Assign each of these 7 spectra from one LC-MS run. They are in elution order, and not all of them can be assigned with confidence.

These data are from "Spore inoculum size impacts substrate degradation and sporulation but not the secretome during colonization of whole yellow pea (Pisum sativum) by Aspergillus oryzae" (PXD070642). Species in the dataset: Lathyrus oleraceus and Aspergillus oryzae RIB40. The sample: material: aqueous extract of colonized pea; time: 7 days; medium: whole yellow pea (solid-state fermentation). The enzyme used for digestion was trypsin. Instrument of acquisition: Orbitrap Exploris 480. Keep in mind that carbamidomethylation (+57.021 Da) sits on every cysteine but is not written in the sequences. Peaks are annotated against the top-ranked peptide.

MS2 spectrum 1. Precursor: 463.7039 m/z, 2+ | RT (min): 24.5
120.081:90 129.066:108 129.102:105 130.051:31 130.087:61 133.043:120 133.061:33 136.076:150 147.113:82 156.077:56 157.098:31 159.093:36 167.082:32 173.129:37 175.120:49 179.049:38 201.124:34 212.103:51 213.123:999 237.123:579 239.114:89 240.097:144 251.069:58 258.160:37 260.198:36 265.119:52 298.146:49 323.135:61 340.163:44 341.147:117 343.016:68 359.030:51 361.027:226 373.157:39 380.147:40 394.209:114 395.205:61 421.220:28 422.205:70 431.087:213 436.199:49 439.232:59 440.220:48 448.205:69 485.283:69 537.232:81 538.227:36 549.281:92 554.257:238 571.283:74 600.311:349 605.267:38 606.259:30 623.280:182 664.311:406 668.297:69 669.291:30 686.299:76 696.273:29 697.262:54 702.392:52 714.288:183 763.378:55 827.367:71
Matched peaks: 213.123 (y(2) +PP) | 373.157 (y(3) +C) | 340.163 (b(3) +QQT(-h2o)) | 439.232 (b(4) +V) | 554.257 (b(5) +D) | 714.288 (b(6) +C) | 239.114 (b(2)-18) | 240.097 (b(2)-17) | 323.135 (b(3)-17) | 421.220 (b(4)-18) | 422.205 (b(4)-17) | 537.232 (b(5)-17) | 696.273 (b(6)-18) | 697.262 (b(6)-17) | 686.299 (a(6)) | 133.043 (C(cam) immonium)
Proposed peptide: QQT(-h2o)VDCPP (confidence 80%); or QQTVD(-h2o)CPP (confidence 5%)
Too few site-determining ions to place the modification firmly.

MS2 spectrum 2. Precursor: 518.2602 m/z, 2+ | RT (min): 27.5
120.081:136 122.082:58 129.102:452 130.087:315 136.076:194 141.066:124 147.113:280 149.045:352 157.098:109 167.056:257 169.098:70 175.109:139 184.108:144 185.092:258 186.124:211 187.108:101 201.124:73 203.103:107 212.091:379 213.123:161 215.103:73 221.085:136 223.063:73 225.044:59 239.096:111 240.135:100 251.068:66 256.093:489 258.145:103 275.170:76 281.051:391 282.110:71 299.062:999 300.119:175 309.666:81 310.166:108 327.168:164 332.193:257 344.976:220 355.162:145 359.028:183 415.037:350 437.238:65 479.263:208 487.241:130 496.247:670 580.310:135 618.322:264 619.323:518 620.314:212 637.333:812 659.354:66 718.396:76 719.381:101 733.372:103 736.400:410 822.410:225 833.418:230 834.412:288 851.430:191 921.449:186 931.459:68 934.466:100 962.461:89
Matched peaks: 147.113 (y(1) +K) | 275.170 (y(2) +Q) | 332.193 (y(3) +G) | 479.263 (y(4) +F) | 580.310 (y(5) +T) | 637.333 (y(6) +G) | 736.400 (y(7) +V) | 833.418 (y(8) +D(-h2o)) | 934.466 (y(9) +T) | 203.103 (b(2) +TT) | 300.119 (b(3) +D(-h2o)) | 129.102 (y(1)-18) | 130.087 (y(1)-17) | 258.145 (y(2)-17) | 619.323 (y(6)-18) | 310.166 (y(6)-18^2) | 718.396 (y(7)-18) | 185.092 (b(2)-18) | 282.110 (b(3)-18) | 175.109 (a(2)) | 355.162 (int. TD(-h2o)VG) | 120.081 (F immonium)
Proposed peptide: TTD(-h2o)VGTFGQK (confidence 60%); or TT(-h2o)DVGTFGQK (confidence 20%); or T(-h2o)TDVGTFGQK (confidence 10%)
Too few site-determining ions to place the modification firmly.

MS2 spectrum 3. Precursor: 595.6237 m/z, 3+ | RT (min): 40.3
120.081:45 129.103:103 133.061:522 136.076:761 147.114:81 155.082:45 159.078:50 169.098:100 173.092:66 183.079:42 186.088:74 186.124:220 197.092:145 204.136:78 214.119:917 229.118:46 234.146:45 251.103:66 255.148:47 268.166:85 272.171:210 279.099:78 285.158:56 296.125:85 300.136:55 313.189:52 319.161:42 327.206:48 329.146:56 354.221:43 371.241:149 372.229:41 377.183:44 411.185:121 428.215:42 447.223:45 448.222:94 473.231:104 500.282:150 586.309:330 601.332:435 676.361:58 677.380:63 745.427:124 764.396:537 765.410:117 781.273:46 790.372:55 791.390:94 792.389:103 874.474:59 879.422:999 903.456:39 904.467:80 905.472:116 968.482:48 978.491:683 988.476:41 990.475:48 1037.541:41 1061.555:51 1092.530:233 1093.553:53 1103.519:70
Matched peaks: 147.114 (y(1) +K) | 234.146 (y(2) +S) | 745.427 (y(7)) | 874.474 (y(8) +E) | 1037.541 (y(9) +Y) | 377.183 (b(3) +QFT) | 448.222 (b(4) +A) | 129.103 (y(1)-18) | 120.081 (F immonium) | 136.076 (Y immonium)
Proposed peptide: QFTANGQYEGQNLVSK via the M+1 peak (confidence 55%); or QFTAN(deam)GQYEGQNLVSK (confidence 15%)
Either deamidation, or the instrument picked a heavier isotope.

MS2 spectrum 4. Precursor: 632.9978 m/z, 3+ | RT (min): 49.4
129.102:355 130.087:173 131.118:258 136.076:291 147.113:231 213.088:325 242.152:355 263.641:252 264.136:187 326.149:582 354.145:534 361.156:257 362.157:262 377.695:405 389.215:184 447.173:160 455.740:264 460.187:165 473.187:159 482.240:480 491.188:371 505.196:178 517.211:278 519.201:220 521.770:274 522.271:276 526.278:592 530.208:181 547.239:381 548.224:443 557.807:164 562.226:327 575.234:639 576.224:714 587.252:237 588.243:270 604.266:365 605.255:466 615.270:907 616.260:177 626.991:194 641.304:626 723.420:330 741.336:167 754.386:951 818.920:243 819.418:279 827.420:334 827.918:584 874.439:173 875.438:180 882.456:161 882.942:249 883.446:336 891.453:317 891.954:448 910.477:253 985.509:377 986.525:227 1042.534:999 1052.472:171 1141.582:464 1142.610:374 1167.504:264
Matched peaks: 147.113 (y(1) +K) | 389.215 (y(3) +NQ) | 526.278 (y(4) +H) | 263.641 (y(4)^2) | 641.304 (y(5) +D) | 754.386 (y(6) +I) | 377.695 (y(6)^2) | 910.477 (y(8) +GV) | 455.740 (y(8)^2) | 827.420 (y(14)^2) | 891.453 (y(15)^2 +Q) | 242.152 (b(2) +IQ) | 723.420 (b(6)) | 985.509 (b(8) +FD) | 1042.534 (b(9) +G) | 521.770 (b(9)^2) | 1141.582 (b(10) +V) | 129.102 (y(1)-18) | 130.087 (y(1)-17) | 818.920 (y(14)-17^2) | 882.456 (y(15)-18^2) | 882.942 (y(15)-17^2) | 522.271 (b(9)^2 iso1) | 819.418 (y(14)-17^2 iso1) | 827.918 (y(14)^2 iso1) | 883.446 (y(15)-17^2 iso1) | 891.954 (y(15)^2 iso1)
Proposed peptide: IQLRPDFDGVIDHNQK via the M+2 peak (confidence 99%)
PTMs: none
Bonds covered: 10 of 15
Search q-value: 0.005
Residues the ladder does not order: L3-D6, F7-D8, N14-Q15

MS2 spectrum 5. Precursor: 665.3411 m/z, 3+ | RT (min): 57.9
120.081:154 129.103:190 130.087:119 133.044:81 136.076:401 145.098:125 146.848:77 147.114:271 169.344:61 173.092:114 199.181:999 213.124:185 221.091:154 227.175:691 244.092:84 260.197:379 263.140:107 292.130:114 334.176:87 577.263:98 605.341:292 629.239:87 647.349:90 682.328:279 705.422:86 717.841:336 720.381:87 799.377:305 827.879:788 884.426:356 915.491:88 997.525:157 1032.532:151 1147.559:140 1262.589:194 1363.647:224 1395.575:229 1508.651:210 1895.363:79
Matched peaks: 147.114 (y(1) +K) | 260.197 (y(2) +L) | 1032.532 (y(9)) | 1147.559 (y(10) +D) | 1262.589 (y(11) +D) | 1363.647 (y(12) +T) | 682.328 (y(12)^2) | 717.841 (y(13)^2 +A) | 799.377 (y(14)^2 +Y) | 827.879 (y(15)^2 +G) | 884.426 (y(16)^2 +I) | 227.175 (b(2) +LL) | 129.103 (y(1)-18) | 130.087 (y(1)-17) | 199.181 (a(2)) | 145.098 (int. AT-28) | 173.092 (int. AT) | 221.091 (int. GY) | 292.130 (int. GYA) | 334.176 (int. IGY) | 136.076 (Y immonium)
Proposed peptide: LLIGYATDDDASIRDDLK (confidence 99%)
PTMs: none
Bonds covered: 10 of 17
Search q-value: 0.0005
Peptide ends: one end was not made by the enzyme
Residues the ladder does not order: D10-D16

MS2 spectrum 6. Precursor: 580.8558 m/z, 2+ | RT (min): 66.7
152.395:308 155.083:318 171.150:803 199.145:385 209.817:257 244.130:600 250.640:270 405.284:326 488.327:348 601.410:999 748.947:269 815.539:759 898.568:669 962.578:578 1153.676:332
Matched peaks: 488.327 (y(4)) | 601.410 (y(5) +L) | 815.539 (y(7) +TI) | 962.578 (y(8) +M(ox)) | 199.145 (b(2) +VV) | 171.150 (a(2))
Proposed peptide: VVM(ox)TILTLVR (confidence 90%)
PTMs: oxidation on M3
Bonds covered: 4 of 9
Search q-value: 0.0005
Peptide ends: one end was not made by the enzyme
Residues the ladder does not order: T4-I5, T7-R10

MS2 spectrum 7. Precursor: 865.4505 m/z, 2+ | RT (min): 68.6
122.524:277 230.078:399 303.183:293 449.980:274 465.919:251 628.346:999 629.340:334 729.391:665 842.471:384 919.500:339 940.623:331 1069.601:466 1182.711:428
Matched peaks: 628.346 (y(5)) | 729.391 (y(6) +T) | 842.471 (y(7) +L) | 1069.601 (y(9) +NL) | 230.078 (b(2) +ND)
Proposed peptide: NDIGM(ox)LNLLTPENIR via the M+1 peak (confidence 90%)
PTMs: oxidation on M5
Bonds covered: 5 of 14
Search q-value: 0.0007
Residues the ladder does not order: N1-D2, I3-L6, N7-L8, P11-R15